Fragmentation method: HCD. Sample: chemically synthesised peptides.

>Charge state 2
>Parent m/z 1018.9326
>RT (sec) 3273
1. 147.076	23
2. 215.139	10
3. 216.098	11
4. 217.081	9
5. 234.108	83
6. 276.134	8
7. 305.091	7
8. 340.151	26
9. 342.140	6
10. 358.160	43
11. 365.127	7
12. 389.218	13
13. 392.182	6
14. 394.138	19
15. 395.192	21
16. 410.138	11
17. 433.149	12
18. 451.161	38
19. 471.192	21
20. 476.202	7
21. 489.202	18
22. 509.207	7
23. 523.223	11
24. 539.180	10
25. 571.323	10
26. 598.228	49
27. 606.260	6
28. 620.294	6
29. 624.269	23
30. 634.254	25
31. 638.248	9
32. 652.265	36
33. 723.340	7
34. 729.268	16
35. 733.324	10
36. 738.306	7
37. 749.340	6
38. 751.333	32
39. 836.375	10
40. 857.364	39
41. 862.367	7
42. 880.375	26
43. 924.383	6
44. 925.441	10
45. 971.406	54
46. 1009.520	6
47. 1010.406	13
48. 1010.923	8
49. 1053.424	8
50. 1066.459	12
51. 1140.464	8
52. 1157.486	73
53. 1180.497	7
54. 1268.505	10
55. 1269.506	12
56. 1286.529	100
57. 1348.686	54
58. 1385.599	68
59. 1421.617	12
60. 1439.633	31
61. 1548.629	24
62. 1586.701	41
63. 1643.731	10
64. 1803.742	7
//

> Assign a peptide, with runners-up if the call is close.
ELDMYVEWNKMFGC(+57.02)SQ
How sure: very strong
Alternative assignments: none in contention

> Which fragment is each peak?
147.08 is y(1); 234.11 is y(2); 394.14 is y(3); 451.16 is y(4); 598.23 is y(5); 729.27 is y(6); 857.36 is y(7); 971.41 is y(8); 1157.49 is y(9); 1286.53 is y(10); 1385.60 is y(11); 358.16 is b(3); 489.20 is b(4); 652.27 is b(5); 751.33 is b(6); 880.38 is b(7); 1066.46 is b(8); 1180.50 is b(9); 1439.63 is b(11); 1586.70 is b(12); 1643.73 is b(13); 1803.74 is b(14); 216.10 is y(2)-H2O; 217.08 is y(2)-NH3; 433.15 is y(4)-H2O; 1140.46 is y(9)-NH3; 1269.51 is y(10)-NH3; 340.15 is b(3)-H2O; 471.19 is b(4)-H2O; 634.25 is b(5)-H2O; 733.32 is b(6)-H2O; 862.37 is b(7)-H2O; 1421.62 is b(11)-H2O; 215.14 is a(2); 624.27 is a(5); 723.34 is a(6); 305.09 is int GC(+57.02)S; 365.13 is int FGC(+57.02); 392.18 is int YVE; 410.14 is int DMY; 509.21 is int DMYV; 523.22 is int LDMY

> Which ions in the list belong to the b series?
b3, b4, b5, b6, b7, b8, b9, b11, b12, b13 and b14.

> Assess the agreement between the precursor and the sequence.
+1.4 ppm, based on a calculated m/z of 1018.9312.

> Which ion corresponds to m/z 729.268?
m/z 729.268: y(6), the last 6 residues (MFGCSQ), charge 1+.